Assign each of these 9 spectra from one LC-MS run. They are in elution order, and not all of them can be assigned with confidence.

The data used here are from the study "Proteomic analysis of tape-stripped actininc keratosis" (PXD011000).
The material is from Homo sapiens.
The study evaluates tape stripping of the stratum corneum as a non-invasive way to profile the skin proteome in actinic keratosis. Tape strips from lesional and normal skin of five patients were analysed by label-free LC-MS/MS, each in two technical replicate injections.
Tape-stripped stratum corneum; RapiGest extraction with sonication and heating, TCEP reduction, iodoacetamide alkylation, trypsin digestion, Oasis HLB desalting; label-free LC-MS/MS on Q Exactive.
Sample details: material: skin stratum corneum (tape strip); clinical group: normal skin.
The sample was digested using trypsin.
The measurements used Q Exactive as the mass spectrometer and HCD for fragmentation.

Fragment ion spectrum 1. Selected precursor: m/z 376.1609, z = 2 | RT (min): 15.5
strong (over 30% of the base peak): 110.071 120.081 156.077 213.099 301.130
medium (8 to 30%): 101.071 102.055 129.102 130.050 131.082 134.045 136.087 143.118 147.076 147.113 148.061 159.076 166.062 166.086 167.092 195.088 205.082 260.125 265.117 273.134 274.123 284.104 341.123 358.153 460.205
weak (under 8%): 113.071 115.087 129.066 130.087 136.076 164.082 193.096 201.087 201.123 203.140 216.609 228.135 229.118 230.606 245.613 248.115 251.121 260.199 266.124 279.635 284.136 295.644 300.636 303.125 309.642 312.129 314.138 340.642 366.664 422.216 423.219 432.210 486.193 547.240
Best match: AGHGHSAD
Assignment confidence: 98%
Calculated monoisotopic mass: 750.3045 Da
Fragment annotation:
- 110.071: imm. H
- 274.123: b6^2
- 265.117: b6-18^2
- 134.045: y1
- 205.082: y2
- 460.205: b5
- 101.071: a2
- 432.210: a5
- 266.124: b3
- 230.606: b5^2
- 312.129: y6^2
- 340.642: y7^2
- 129.066: b2
- 300.636: b7-18^2
- 309.642: b7^2
- 486.193: y5
- 303.125: y6-18^2
- 547.240: b6
- 248.115: b3-18

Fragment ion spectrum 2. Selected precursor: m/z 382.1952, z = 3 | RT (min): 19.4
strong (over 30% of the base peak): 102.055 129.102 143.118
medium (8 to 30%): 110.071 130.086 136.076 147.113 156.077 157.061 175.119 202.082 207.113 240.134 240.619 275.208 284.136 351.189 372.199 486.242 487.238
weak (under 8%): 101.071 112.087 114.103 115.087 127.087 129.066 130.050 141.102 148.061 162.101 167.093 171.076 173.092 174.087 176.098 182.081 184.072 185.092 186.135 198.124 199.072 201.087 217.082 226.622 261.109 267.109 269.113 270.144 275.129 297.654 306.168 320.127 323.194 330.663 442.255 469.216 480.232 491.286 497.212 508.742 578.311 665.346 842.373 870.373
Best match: [+57.0215]-RHESSSEKK
Assignment confidence: 40%
Competing matches: RH[+57.0215]ESSSEKK [30%]
The site of the modification is ambiguous.
Fragment annotation (best match):
- 129.102: y1-18
- 102.055: imm. E
- 351.189: b2
- 110.071: imm. H
- 130.086: y1-17
- 147.113: y1
- 240.619: b3^2
- 284.136: b4^2
- 275.208: y2
- 323.194: a2
- 112.087: imm. R-17
- 176.098: b2^2
- 167.093: b2-18^2
- 578.311: y5
- 491.286: y4
- 480.232: b3
- 665.346: y6
- 842.373: a7
- 870.373: b7
- 275.129: b4-18^2
- 186.135: a1

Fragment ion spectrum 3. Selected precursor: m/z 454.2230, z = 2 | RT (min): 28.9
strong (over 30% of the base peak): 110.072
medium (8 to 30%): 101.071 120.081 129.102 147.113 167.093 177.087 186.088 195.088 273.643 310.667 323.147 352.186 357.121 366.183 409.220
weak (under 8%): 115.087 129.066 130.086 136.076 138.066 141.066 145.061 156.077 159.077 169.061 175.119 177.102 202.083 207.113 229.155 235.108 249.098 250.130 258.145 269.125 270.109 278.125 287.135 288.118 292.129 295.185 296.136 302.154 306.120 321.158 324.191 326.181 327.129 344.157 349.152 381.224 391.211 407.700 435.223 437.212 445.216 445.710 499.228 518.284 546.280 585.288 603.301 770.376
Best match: HGTIHGQTG
Assignment confidence: 99%
Calculated monoisotopic mass: 906.4308 Da
Fragment annotation:
- 110.072: imm. H
- 195.088: b2
- 366.183: b7^2
- 409.220: b4
- 167.093: a2
- 101.071: imm. Q
- 177.087: y2
- 186.088: internal-GQ
- 323.147: internal-HGQ
- 273.643: b5^2
- 159.077: y2-18
- 546.280: b5
- 302.154: b6^2
- 296.136: b3
- 603.301: b6
- 518.284: a5
- 287.135: y3-18
- 278.125: b3-18
- 391.211: b4-18
- 445.216: p-18^2
- 499.228: y5
- 381.224: a4
- 445.710: p-17^2
- 770.376: y8
- 288.118: y3-17
- 407.700: b8-18^2
- 344.157: y4-18
- 585.288: b6-18

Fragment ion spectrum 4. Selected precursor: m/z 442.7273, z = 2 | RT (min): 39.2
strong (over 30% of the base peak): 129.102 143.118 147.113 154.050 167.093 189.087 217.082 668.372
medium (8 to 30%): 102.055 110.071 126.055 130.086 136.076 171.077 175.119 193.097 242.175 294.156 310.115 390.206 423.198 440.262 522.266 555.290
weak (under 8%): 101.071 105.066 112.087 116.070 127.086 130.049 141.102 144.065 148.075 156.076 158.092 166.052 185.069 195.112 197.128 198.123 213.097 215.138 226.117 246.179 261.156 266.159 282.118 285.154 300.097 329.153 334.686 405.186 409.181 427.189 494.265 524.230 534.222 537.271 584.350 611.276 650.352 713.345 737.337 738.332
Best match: SEIDH[+57.0215]VK
Assignment confidence: 75%
Fragment annotation:
- 189.087: a2
- 217.082: b2
- 668.372: y5
- 129.102: y1-18
- 147.113: y1
- 423.198: internal-IDH[+57.0215]
- 555.290: y4
- 130.086: y1-17
- 440.262: y3
- 110.071: imm. H
- 310.115: internal-DH[+57.0215]
- 390.206: y6-18^2
- 102.055: imm. E
- 522.266: internal-IDH[+57.0215]V
- 294.156: internal-H[+57.0215]V
- 409.181: internal-DH[+57.0215]V
- 738.332: b6
- 246.179: y2
- 334.686: y5^2
- 537.271: y4-18
- 266.159: internal-H[+57.0215]V-28
- 282.118: internal-DH[+57.0215]-28

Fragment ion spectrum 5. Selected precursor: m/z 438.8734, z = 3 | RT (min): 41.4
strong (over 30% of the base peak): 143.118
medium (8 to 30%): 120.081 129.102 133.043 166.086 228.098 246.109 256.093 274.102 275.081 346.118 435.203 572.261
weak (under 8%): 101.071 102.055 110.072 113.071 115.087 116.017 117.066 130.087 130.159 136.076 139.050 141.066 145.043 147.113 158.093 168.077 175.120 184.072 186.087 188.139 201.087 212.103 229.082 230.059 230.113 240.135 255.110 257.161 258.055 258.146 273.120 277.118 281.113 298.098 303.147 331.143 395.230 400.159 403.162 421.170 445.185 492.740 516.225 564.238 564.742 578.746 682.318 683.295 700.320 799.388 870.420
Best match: [+57.0215]-LC[+57.0215]NAVQHC[+57.0215]QK
Assignment confidence: 90%
Calculated monoisotopic mass: 1313.5969 Da
Fragment annotation:
- 143.118: a1
- 129.102: y1-18
- 133.043: imm. C(cam)
- 346.118: internal-C[+57.0215]NA
- 572.261: y4
- 435.203: y3
- 275.081: internal-C[+57.0215]N
- 110.072: imm. H
- 147.113: y1
- 683.295: y5-17
- 445.185: b3
- 158.093: internal-NA-28
- 101.071: imm. Q
- 700.320: y5
- 799.388: y6
- 130.087: y1-17
- 186.087: internal-NA
- 516.225: b4
- 298.098: internal-HC[+57.0215]
- 257.161: y2-18
- 870.420: y7
- 492.740: y8^2
- 331.143: b2
- 258.146: y2-17
- 564.742: y9-17^2 isotope
- 303.147: a2
- 564.238: y9-17^2

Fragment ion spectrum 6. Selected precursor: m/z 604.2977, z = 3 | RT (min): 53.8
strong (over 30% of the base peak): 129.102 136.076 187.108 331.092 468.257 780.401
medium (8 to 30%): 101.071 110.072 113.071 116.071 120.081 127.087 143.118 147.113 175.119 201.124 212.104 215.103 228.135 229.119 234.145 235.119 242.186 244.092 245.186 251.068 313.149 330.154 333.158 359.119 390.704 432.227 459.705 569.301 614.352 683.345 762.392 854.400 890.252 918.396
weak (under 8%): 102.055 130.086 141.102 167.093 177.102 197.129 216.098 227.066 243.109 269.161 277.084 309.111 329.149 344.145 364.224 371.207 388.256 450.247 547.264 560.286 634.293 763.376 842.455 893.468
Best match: [+57.0215]-M[+15.9949]KVQDQDLPNTPHSK
Assignment confidence: 75%
Fragment annotation:
- 780.401: y7
- 129.102: y1-18
- 468.257: y4
- 918.396: b7
- 390.704: y7^2
- 110.072: imm. H
- 234.145: y2
- 147.113: y1
- 459.705: b7^2
- 101.071: imm. Q
- 683.345: y6
- 333.158: b2
- 359.119: internal-DQD
- 569.301: y5
- 762.392: y7-18
- 854.400: b7-64
- 313.149: internal-PNT
- 432.227: b3
- 269.161: b2-64
- 763.376: y7-17
- 371.207: y3
- 560.286: b4
- 130.086: y1-17
- 450.247: y4-18
- 547.264: internal-PNTPH
- 634.293: internal-PNTPHS
- 177.102: y3-18^2

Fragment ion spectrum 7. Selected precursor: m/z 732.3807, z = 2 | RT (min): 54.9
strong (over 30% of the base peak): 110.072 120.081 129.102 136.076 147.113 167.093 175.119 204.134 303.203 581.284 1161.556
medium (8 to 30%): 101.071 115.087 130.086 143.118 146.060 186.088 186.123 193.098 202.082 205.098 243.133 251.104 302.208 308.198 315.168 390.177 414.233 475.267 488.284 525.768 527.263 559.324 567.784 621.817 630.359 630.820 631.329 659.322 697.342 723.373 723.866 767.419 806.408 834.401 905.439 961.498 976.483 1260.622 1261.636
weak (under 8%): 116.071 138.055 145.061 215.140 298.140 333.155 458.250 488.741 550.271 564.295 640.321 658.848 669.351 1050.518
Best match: FGQGIH[+57.0215]HAAGQVGK
Assignment confidence: 75%
Fragment annotation:
- 204.134: y2
- 129.102: y1-18
- 303.203: y3
- 581.284: b11^2
- 120.081: imm. F
- 1161.556: b11
- 110.072: imm. H
- 147.113: y1
- 101.071: imm. Q
- 961.498: y9
- 130.086: y1-17
- 767.419: y8
- 630.359: y7
- 697.342: b6
- 186.123: y2-18
- 834.401: b7
- 559.324: y6
- 905.439: b8
- 390.177: b4
- 976.483: b9
- 488.284: y5
- 659.322: b13^2
- 723.866: p-17^2
- 186.088: internal-GQ
- 621.817: b12-18^2
- 806.408: a7
- 723.373: p-18^2
- 630.820: b12^2
- 1260.622: b12
- 205.098: b2
- 414.233: y4-17
- 669.351: a6
- 658.848: y13^2
- 333.155: b3
- 488.741: b9^2

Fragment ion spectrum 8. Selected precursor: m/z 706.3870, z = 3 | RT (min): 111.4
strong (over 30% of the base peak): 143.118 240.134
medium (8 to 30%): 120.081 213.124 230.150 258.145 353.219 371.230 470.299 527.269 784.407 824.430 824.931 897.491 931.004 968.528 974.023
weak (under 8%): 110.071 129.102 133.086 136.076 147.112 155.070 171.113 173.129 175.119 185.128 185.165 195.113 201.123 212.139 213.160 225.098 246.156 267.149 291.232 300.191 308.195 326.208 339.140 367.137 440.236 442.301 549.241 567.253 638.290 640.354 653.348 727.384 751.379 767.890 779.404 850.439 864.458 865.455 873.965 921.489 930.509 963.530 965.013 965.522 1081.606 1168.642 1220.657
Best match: [+57.0215]-ISLVLGGDHSLAIGSISGHAR
Assignment confidence: 90%
Calculated monoisotopic mass: 2116.1389 Da
Fragment annotation:
- 143.118: a1
- 240.134: b2-18
- 353.219: b3-18
- 784.407: y8
- 258.145: b2
- 968.528: y10
- 230.150: a2
- 824.931: y17^2 isotope
- 470.299: b4
- 527.269: y5
- 824.430: y17^2
- 974.023: y20^2
- 897.491: y9
- 931.004: y19^2 isotope
- 371.230: b3
- 110.071: imm. H
- 185.165: internal-LV-28
- 873.965: y18^2
- 201.123: internal-SL
- 173.129: internal-SL-28
- 767.890: y16^2
- 175.119: y1
- 930.509: y19^2
- 1168.642: y12
- 440.236: y4
- 185.128: internal-LA
- 1081.606: y11
- 727.384: y7
- 213.160: internal-LV
- 640.354: y6
- 300.191: internal-SLV
- 1220.657: b12
- 865.455: y18-17^2
- 653.348: y13^2
- 965.522: y20-18^2 isotope
- 442.301: a4
- 965.013: y20-18^2
- 171.113: b1
- 367.137: internal-GGDH
- 246.156: y2
- 225.098: internal-HS

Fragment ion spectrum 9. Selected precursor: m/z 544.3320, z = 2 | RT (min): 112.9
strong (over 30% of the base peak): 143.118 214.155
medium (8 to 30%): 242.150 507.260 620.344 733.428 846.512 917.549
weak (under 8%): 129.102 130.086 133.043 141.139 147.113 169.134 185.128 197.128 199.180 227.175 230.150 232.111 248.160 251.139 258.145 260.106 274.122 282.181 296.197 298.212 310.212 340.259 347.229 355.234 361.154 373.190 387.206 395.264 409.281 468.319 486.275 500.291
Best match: [+57.0215]-LALILC[+57.0215]VTK
Assignment confidence: 85%
Calculated monoisotopic mass: 1086.6471 Da
Fragment annotation:
- 143.118: a1
- 214.155: a2
- 242.150: b2
- 846.512: y7
- 620.344: y5
- 733.428: y6
- 917.549: y8
- 507.260: y4
- 355.234: b3
- 248.160: y2
- 230.150: y2-18
- 227.175: internal-LI
- 347.229: y3
- 274.122: internal-LC[+57.0215]
- 199.180: internal-LI-28
- 387.206: internal-ILC[+57.0215]
- 147.113: y1
- 373.190: internal-LC[+57.0215]V
- 129.102: y1-18
- 298.212: internal-ALI
- 500.291: internal-LILC[+57.0215]
- 133.043: imm. C(cam)
- 185.128: internal-AL
- 340.259: internal-LIL
- 232.111: internal-C[+57.0215]V-28
- 361.154: internal-C[+57.0215]VT
- 486.275: internal-ILC[+57.0215]V
- 260.106: internal-C[+57.0215]V
- 130.086: y1-17
- 468.319: b4